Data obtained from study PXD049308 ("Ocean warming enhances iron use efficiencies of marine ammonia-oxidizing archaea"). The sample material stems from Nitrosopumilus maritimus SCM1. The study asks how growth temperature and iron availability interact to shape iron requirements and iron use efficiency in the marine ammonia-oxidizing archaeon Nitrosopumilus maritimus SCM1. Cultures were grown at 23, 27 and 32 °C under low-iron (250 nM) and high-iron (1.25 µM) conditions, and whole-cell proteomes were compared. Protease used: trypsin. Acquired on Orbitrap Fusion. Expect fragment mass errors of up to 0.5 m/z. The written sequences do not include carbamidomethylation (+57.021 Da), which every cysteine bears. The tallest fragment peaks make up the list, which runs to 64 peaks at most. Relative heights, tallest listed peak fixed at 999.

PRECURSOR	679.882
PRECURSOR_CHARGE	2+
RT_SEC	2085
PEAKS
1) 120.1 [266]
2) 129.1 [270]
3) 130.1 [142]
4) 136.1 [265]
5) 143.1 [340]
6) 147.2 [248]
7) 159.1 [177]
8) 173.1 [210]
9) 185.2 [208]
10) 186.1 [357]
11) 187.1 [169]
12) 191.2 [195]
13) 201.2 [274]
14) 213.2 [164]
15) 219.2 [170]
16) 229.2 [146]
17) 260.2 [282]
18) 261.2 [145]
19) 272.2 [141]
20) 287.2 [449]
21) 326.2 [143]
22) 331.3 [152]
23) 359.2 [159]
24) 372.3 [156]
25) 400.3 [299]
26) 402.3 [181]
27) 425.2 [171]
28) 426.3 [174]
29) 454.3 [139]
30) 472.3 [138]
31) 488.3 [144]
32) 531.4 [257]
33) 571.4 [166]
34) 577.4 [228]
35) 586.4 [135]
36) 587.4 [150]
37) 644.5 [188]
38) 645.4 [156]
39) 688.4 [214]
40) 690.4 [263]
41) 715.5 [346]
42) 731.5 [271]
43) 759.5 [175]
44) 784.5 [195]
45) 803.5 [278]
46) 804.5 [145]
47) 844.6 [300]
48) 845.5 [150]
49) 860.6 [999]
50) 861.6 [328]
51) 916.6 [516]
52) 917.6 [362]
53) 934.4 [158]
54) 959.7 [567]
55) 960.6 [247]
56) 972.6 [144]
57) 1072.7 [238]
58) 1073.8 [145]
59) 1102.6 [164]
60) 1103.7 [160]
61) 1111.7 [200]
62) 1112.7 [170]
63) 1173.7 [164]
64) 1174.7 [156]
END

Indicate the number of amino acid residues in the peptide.
Length: 13 residues.

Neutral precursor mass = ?
Neutral mass = 2 × (m/z − 1.00728) = 1357.749 Da.

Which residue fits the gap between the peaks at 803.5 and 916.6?
The separation is 113.1, consistent with leucine or isoleucine (L/I) at residue mass 113.1.

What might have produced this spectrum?
ANASVLLISDIDK
Match confidence: near certain, 99%

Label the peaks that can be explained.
{"147.2": "y1", "577.4": "y5", "690.4": "y6", "803.5": "y7", "402.3": "y7^2", "916.6": "y8", "1102.6": "y10", "1173.7": "y11", "587.4": "y11^2", "644.5": "y12^2", "186.1": "b2", "129.1": "y1-H2O", "472.3": "y4-H2O", "326.2": "b4-H2O", "425.2": "b5-H2O", "426.3": "b5-NH3", "229.2": "a3", "804.5": "y7 M+1", "917.6": "y8 M+1"}

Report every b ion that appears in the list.
b2.